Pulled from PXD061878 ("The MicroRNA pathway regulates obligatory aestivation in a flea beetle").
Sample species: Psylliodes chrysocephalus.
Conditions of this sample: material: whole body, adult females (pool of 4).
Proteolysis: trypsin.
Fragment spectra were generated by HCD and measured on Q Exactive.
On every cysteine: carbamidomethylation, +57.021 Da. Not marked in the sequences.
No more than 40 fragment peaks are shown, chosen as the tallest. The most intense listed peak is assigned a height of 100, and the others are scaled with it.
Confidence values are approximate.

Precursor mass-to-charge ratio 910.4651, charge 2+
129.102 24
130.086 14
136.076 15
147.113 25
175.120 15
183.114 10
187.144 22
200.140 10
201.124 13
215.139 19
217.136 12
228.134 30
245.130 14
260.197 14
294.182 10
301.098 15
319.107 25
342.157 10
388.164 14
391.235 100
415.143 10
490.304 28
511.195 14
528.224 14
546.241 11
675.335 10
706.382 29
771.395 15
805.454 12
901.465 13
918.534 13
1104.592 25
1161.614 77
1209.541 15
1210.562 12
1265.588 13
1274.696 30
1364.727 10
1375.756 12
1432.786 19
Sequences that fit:
  LNCGTLGGELVTDVPFK (0.99)
Precursor mass error: -1.6 ppm
Matched intensity: 81%
Bond coverage: 13 of 16
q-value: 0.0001
Protein match: Phosrestin-1 (PSYICH_LOCUS2161, A0A9P0CH19)
Protein positions: 329-345
Protein's organism: Psylliodes chrysocephalus
Stretches of unproven order: L1-N2, G8-E9, T12-D13
Fragment ions:
391.235,y3
1161.614,y11
1274.696,y12
228.134,b2
706.382,y6
490.304,y4
319.107,int(CGT)
147.113,y1
1104.592,y10
129.102,y1-H2O
187.144,int(TL-CO)
1432.786,y14
215.139,int(TL)
301.098,int(CGT-H2O)
388.164,b3
528.224,b5-H2O
130.086,y1-NH3
245.130,int(PF)
201.124,int(VT)
901.465,p-H2O++
918.534,y8
1375.756,y13
805.454,y7
217.136,int(PF-CO)
546.241,b5
200.140,a2
294.182,y2
183.114,int(VT-H2O)